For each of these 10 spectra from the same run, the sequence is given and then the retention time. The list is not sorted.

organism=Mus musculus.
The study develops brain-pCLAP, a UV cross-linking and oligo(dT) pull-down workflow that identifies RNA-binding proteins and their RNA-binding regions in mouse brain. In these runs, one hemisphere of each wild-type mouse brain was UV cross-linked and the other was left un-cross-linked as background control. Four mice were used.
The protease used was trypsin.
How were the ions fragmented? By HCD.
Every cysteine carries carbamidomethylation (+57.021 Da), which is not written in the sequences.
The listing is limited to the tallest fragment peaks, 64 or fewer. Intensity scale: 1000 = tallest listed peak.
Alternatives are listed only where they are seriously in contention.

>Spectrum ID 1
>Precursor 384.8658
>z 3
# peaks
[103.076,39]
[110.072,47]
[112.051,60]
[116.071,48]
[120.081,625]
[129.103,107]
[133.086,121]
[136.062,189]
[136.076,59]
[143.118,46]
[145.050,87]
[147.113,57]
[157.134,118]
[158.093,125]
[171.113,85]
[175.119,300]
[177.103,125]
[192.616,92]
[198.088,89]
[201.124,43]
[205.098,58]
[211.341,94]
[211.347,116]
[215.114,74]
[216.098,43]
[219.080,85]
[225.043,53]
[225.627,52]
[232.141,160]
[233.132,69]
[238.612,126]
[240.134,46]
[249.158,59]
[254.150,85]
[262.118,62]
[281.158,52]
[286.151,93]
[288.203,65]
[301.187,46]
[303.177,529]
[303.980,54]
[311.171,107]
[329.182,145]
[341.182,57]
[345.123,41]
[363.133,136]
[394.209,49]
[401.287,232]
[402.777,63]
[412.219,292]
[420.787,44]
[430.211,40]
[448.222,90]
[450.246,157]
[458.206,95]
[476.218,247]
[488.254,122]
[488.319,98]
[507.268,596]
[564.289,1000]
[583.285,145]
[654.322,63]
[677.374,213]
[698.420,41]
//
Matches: {"LGSAM(ox)IGGFAGR": "99%"}
Marked peaks:
* 120.081 = imm(F)
* 143.118 = a2
* 158.093 = y1-17
* 171.113 = b2
* 175.119 = y1
* 177.103 = int(GF-28)
* 198.088 = int(GSA-18)
* 205.098 = int(GF)
* 215.114 = y2-17
* 216.098 = int(GSA)
* 219.080 = int(AM(ox))
* 225.627 = y4^2+
* 232.141 = y2
* 240.134 = b3-18
* 262.118 = int(GGF)
* 286.151 = y3-17
* 301.187 = a4
* 303.177 = y3
* 311.171 = b4-18
* 329.182 = b4
* 363.133 = int(GSAM(ox))
* 412.219 = b5-64
* 448.222 = y9^2+
* 450.246 = y4
* 458.206 = b5-18
* 476.218 = b5
* 507.268 = y5
* 564.289 = y6
* 677.374 = y7
Eluted at 40.8 min

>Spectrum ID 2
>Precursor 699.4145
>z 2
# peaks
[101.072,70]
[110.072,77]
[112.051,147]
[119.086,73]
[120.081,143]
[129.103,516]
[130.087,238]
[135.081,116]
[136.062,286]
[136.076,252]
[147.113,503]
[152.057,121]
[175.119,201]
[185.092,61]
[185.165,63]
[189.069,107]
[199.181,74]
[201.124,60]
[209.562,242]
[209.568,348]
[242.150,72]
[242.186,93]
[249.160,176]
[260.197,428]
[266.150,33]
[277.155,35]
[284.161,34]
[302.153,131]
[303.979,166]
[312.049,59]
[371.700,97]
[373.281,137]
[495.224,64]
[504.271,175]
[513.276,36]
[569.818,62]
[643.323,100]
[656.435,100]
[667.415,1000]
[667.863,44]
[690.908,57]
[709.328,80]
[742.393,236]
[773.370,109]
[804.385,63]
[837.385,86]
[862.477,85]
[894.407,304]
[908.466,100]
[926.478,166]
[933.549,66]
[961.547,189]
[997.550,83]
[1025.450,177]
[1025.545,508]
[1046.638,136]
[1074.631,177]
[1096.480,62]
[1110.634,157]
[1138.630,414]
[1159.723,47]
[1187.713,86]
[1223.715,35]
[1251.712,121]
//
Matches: {"RLPM(ox)EVPSVILK": "99%"}
Marked peaks:
* 129.103 = y1-18
* 130.087 = y1-17
* 147.113 = y1
* 242.186 = y2-18
* 260.197 = y2
* 266.150 = int(VPS-18)
* 284.161 = int(VPS)
* 371.700 = b6^2+
* 373.281 = y3
* 504.271 = b9-18^2+
* 513.276 = b9^2+
* 569.818 = b10^2+
* 643.323 = b5
* 656.435 = y6
* 667.415 = precursor-64^2+
* 742.393 = b6
* 862.477 = b8-64
* 908.466 = b8-18
* 926.478 = b8
* 961.547 = b9-64
* 997.550 = a9
* 1025.545 = b9
* 1074.631 = b10-64
* 1110.634 = a10
* 1138.630 = b10
* 1187.713 = b11-64
* 1223.715 = y11-18
* 1251.712 = b11
Eluted at 51.8 min

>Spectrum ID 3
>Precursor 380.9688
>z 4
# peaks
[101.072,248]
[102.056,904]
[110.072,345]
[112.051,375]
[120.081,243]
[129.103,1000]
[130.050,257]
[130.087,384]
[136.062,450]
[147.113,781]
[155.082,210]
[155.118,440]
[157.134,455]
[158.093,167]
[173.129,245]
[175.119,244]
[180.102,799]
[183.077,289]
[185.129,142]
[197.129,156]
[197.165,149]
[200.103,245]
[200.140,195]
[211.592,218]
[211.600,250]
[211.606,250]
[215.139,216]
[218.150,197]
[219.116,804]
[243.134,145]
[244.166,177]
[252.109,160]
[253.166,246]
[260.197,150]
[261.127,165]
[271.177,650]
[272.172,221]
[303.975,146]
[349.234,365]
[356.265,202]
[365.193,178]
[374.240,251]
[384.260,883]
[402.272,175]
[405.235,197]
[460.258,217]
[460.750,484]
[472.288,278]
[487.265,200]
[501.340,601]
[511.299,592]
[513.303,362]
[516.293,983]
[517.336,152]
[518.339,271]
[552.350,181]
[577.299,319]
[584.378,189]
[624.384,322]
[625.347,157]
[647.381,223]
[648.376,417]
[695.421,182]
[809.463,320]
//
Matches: {"KAALEAQNALHNIK": "99%"}
Marked peaks:
* 101.072 = imm(Q)
* 102.056 = imm(E)
* 110.072 = imm(H)
* 129.103 = y1-18
* 130.087 = y1-17
* 147.113 = y1
* 200.140 = b2
* 253.166 = b3-18
* 260.197 = y2
* 271.177 = b3
* 356.265 = a4
* 365.193 = int(LHN)
* 374.240 = y3
* 384.260 = b4
* 405.235 = y7^2+
* 460.750 = y8-17^2+
* 511.299 = y4
* 513.303 = b5
* 624.384 = y5
* 695.421 = y6
* 809.463 = y7
Eluted at 32.3 min

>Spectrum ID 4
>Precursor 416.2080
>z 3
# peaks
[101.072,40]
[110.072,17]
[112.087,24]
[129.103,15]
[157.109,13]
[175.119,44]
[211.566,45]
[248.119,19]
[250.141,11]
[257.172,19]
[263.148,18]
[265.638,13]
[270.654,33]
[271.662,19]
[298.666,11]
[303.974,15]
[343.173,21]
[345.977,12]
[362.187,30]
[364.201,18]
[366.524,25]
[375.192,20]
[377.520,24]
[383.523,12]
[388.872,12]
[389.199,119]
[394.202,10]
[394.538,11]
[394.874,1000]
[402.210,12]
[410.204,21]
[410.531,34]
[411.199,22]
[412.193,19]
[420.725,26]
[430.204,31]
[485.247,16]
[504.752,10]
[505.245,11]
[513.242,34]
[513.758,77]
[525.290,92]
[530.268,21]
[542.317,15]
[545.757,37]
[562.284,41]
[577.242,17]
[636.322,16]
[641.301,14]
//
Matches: {"RGESM(ox)QPNRR": "99%"}
Marked peaks:
* 101.072 = imm(Q)
* 112.087 = imm(R-17)
* 157.109 = y1-18
* 175.119 = y1
* 263.148 = y4-17^2+
* 271.662 = y4^2+
* 343.173 = b3
* 394.874 = precursor-64^3+
* 402.210 = a4
* 410.204 = precursor-18^3+
* 410.531 = precursor-17^3+
* 412.193 = b4-18
* 430.204 = b4
* 513.242 = b5-64
* 513.758 = y9-64^2+
* 525.290 = y4-17
* 542.317 = y4
* 545.757 = y9^2+
* 577.242 = b5
* 641.301 = b6-64
Eluted at 5.4 min

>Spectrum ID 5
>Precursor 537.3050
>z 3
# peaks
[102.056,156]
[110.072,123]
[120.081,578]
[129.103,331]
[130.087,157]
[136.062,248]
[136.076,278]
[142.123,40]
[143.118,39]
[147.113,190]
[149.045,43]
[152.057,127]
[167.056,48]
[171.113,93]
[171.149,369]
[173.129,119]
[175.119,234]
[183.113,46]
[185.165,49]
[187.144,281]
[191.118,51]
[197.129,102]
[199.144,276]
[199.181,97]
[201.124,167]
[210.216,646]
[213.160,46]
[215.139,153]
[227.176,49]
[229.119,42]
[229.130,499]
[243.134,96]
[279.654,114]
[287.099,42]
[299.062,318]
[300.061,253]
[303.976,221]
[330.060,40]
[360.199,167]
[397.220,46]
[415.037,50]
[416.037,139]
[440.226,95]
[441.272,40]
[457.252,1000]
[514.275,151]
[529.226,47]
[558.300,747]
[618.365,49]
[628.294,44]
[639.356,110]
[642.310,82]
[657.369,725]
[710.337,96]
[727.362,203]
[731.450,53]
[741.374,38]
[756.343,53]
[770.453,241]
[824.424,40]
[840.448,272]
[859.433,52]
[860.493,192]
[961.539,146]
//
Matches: {"VVLEDGNLLVTPGAGR": "99%"}
Marked peaks:
* 102.056 = imm(E)
* 171.149 = a2
* 173.129 = int(VT-28)
* 175.119 = y1
* 183.113 = int(VT-18)
* 185.165 = int(VL-28)
* 199.144 = b2
* 199.181 = int(LL-28)
* 201.124 = int(VT)
* 213.160 = int(VL)
* 215.139 = int(LE-28)
* 227.176 = int(LL)
* 229.130 = y5^2+
* 243.134 = int(LE)
* 279.654 = y6^2+
* 287.099 = int(DGN)
* 360.199 = y4
* 440.226 = y5-17
* 441.272 = b4
* 457.252 = y5
* 558.300 = y6
* 639.356 = y7-18
* 657.369 = y7
* 710.337 = b7-17
* 727.362 = b7
* 770.453 = y8
* 840.448 = b8
Eluted at 59.4 min

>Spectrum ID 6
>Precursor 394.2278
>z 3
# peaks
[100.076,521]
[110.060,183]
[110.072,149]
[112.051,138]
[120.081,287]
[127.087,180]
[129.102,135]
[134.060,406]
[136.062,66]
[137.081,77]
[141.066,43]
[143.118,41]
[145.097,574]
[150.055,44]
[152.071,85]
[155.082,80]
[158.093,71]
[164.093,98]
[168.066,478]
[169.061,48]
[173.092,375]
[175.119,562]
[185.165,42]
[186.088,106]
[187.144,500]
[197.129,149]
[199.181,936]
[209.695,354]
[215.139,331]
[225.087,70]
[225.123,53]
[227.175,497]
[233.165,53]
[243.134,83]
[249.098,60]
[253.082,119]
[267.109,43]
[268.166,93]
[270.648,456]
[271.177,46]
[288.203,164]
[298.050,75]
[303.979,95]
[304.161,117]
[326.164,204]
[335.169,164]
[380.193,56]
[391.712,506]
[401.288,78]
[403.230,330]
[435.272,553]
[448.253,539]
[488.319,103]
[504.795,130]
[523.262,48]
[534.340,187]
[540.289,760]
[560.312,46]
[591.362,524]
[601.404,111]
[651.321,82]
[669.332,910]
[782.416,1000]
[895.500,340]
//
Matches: {"ATLLLEHVER": "99%"}
Marked peaks:
* 110.072 = imm(H)
* 145.097 = a2
* 155.082 = b2-18
* 158.093 = y1-17
* 173.092 = b2
* 175.119 = y1
* 187.144 = int(TL-28)
* 197.129 = int(TL-18)
* 199.181 = int(LL-28)
* 215.139 = int(TL)
* 225.123 = int(LE-18)
* 227.175 = int(LL)
* 243.134 = int(LE)
* 249.098 = int(EH-18)
* 267.109 = int(EH)
* 268.166 = b3-18
* 270.648 = y4^2+
* 304.161 = y2
* 326.164 = y5-18^2+
* 335.169 = y5^2+
* 380.193 = int(LEH)
* 391.712 = y6^2+
* 403.230 = y3
* 448.253 = y7^2+
* 504.795 = y8^2+
* 523.262 = y4-17
* 540.289 = y4
* 651.321 = y5-18
* 669.332 = y5
* 782.416 = y6
* 895.500 = y7
Eluted at 41.3 min

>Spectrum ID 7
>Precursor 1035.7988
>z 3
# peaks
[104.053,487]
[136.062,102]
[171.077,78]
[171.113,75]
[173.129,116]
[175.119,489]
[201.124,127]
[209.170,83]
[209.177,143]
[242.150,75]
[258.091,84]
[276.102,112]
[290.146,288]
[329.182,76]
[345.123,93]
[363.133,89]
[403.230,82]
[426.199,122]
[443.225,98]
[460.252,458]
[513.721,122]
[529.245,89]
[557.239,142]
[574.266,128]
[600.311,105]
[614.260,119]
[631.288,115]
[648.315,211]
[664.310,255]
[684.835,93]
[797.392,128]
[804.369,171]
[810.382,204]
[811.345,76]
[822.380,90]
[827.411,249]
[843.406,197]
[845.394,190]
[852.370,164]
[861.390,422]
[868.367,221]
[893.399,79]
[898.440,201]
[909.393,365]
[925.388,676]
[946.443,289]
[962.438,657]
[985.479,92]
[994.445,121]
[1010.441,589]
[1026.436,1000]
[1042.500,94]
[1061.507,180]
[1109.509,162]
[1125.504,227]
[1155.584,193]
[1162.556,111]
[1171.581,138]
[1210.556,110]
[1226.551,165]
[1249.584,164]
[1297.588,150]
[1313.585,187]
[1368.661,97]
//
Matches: {"IGASNMGPVGTGISGSMSGMSTVTGGM(ox)GM(ox)GLDR": "85%", "IGASNMGPVGTGISGSMSGM(ox)STVTGGM(ox)GMGLDR": "5%"}
Marked peaks under the best match:
* 104.053 = imm(M)
* 171.113 = b2
* 173.129 = int(IS-28)
* 175.119 = y1
* 201.124 = int(IS)
* 242.150 = b3
* 258.091 = int(GSM-18)
* 276.102 = int(GSM)
* 290.146 = y2
* 329.182 = b4
* 363.133 = int(SGSM)
* 403.230 = y3
* 426.199 = b5-17
* 443.225 = b5
* 460.252 = y4
* 513.721 = y10^2+
* 557.239 = b6-17
* 574.266 = b6
* 600.311 = y6-64
* 614.260 = b7-17
* 631.288 = b7
* 664.310 = y6
* 804.369 = y8-64
* 810.382 = b9-17
* 811.345 = y7
* 827.411 = b9
* 861.390 = y9-64
* 868.367 = y8
* 925.388 = y9
* 962.438 = y10-64
* 985.479 = b11
* 1026.436 = y10
* 1042.500 = b12
* 1061.507 = y11-64
* 1125.504 = y11
* 1155.584 = b13
* 1162.556 = y12-64
* 1226.551 = y12
* 1249.584 = y13-64
* 1313.585 = y13
* 1368.661 = b16-18
Eluted at 62.3 min

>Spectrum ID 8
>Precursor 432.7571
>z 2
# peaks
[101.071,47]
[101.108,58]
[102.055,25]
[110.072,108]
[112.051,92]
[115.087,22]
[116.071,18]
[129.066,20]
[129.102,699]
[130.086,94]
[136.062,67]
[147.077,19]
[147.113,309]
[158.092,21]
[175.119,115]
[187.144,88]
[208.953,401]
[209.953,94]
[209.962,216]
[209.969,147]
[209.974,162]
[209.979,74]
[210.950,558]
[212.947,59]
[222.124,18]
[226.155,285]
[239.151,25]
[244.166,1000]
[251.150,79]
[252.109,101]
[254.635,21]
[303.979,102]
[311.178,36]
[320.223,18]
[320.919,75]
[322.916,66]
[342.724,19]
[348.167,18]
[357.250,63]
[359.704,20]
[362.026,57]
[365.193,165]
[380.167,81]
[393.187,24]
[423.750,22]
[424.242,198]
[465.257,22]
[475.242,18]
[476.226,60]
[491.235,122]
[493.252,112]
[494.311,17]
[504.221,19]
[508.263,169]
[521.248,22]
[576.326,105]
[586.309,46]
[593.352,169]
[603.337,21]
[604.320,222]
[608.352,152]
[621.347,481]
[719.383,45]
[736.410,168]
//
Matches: {"KQNHLPK": "99%"}
Marked peaks:
* 101.071 = imm(Q)
* 101.108 = a1
* 110.072 = imm(H)
* 129.102 = y1-18
* 130.086 = y1-17
* 147.113 = y1
* 226.155 = y2-18
* 239.151 = b2-18
* 244.166 = y2
* 251.150 = int(HL)
* 252.109 = int(NH)
* 254.635 = b4^2+
* 311.178 = b5^2+
* 357.250 = y3
* 359.704 = b6^2+
* 365.193 = int(NHL)
* 380.167 = int(QNH)
* 423.750 = precursor-18^2+
* 424.242 = precursor-17^2+
* 491.235 = b4-17
* 493.252 = int(QNHL)
* 494.311 = y4
* 508.263 = b4
* 593.352 = a5
* 603.337 = b5-18
* 604.320 = b5-17
* 608.352 = y5
* 621.347 = b5
* 719.383 = y6-17
* 736.410 = y6
Eluted at 5.8 min

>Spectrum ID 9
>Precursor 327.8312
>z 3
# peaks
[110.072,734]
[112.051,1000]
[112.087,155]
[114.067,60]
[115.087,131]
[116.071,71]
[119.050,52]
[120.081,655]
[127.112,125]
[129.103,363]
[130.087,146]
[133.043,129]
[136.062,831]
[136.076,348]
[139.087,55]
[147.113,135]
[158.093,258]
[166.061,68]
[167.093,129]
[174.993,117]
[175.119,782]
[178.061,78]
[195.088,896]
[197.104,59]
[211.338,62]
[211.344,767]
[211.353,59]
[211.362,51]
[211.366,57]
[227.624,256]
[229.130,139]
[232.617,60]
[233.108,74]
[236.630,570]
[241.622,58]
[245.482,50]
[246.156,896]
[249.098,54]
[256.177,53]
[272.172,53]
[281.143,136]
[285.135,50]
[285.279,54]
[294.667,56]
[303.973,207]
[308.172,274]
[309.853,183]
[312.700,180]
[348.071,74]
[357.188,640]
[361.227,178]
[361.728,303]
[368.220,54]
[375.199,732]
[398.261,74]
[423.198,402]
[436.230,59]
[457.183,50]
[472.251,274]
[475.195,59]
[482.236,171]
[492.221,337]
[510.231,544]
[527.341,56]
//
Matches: {"GHLDSPEAR": "99%"}
Marked peaks:
* 110.072 = imm(H)
* 112.087 = imm(R-17)
* 158.093 = y1-17
* 167.093 = a2
* 175.119 = y1
* 195.088 = b2
* 227.624 = y4-18^2+
* 229.130 = y2-17
* 236.630 = y4^2+
* 246.156 = y2
* 308.172 = b3
* 357.188 = y3-18
* 375.199 = y3
* 423.198 = b4
* 472.251 = y4
* 482.236 = a5
* 492.221 = b5-18
* 510.231 = b5
Eluted at 12.0 min

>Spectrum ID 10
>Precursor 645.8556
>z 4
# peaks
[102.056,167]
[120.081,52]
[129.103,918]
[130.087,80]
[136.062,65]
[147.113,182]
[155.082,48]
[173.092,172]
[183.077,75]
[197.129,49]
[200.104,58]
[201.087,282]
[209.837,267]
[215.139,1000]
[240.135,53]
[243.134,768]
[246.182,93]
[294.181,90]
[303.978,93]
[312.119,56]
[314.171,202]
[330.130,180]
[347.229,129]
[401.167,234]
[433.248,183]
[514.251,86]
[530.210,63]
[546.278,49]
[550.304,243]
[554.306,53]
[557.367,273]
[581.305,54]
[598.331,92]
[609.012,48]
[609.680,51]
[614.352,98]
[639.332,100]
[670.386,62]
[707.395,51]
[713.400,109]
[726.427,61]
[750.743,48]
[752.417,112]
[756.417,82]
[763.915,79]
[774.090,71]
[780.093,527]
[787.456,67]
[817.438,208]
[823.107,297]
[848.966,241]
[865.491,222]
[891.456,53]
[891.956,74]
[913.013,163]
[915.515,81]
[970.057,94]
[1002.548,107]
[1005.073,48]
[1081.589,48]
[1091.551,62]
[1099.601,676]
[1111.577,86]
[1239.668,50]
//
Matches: {"IEAEEAIKGLNGQKPSGATEPITVK": "99%"}
Marked peaks:
* 102.056 = imm(E)
* 129.103 = y1-18
* 130.087 = y1-17
* 147.113 = y1
* 155.082 = int(AT-18)
* 173.092 = int(AT)
* 183.077 = int(EA-18)
* 201.087 = int(EA)
* 215.139 = a2
* 243.134 = b2
* 246.182 = y2
* 312.119 = int(EAE-18)
* 314.171 = b3
* 330.130 = int(EAE)
* 347.229 = y3
* 401.167 = int(AEEA)
* 550.304 = y11^2+
* 557.367 = y5
* 609.012 = y18^3+
* 614.352 = y12^2+
* 670.386 = y20^3+
* 713.400 = y21^3+
* 756.417 = y22^3+
* 763.915 = y15^2+
* 780.093 = y23^3+
* 787.456 = y7
* 823.107 = y24^3+
* 848.966 = y17^2+
* 913.013 = y18^2+
* 915.515 = y9
* 1002.548 = y10
* 1005.073 = y20^2+
* 1081.589 = y11-18
* 1099.601 = y11
Eluted at 49.9 min